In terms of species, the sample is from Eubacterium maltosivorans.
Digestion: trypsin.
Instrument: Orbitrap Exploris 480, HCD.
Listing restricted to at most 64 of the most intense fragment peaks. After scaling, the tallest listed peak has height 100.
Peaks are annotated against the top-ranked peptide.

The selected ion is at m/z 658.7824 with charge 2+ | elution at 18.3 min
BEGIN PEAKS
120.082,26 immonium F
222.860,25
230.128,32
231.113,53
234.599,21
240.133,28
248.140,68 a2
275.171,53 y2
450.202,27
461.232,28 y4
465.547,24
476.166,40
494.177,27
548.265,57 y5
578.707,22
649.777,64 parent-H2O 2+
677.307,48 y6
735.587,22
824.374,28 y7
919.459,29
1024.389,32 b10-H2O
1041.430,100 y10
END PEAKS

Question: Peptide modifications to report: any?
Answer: Modifications to report: none.

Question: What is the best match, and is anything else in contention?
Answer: QFGGCFESADQK
P(correct): 99%

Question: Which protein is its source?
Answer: short-chain-enoyl-CoA hydratase (CPZ25_015200, A0A4P9CAJ7), residues 229 to 240.